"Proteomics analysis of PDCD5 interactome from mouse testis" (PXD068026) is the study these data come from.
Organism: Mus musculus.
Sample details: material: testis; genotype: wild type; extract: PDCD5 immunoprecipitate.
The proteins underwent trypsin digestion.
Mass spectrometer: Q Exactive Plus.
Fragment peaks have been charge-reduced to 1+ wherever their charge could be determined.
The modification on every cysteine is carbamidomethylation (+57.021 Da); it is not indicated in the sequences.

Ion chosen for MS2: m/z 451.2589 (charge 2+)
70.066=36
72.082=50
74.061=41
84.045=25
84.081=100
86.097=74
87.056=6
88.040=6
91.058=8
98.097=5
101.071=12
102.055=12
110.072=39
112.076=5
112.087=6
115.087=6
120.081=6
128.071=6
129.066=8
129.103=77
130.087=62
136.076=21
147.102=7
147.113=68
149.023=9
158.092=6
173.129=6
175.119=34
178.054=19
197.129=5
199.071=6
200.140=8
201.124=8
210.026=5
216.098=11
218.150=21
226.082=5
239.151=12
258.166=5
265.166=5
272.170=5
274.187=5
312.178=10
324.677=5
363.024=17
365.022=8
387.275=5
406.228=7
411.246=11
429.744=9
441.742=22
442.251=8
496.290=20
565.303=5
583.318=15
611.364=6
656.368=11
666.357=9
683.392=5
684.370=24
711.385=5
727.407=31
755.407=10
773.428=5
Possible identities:
* [+26.0157]-VRVDSTAK: leaning, 80%
Peak assignments: 84.08 imm(K-NH3); 129.10 y1-H2O+; 147.11 y1+; 130.09 y1-NH3+; 72.08 imm(V); 74.06 imm(T); 727.41 a7+; 684.37 b6+; 218.15 y2+; 496.29 b4+; 583.32 b5+; 656.37 a6+; 755.41 b7+; 666.36 b6-H2O+; 201.12 y2-NH3+; 442.25 parent-H2O++; 200.14 y2-H2O+; 406.23 y4+; 112.09 imm(R-NH3); 88.04 imm(D); 98.10 a1+; 265.17 b2-NH3+; 565.30 b5-H2O+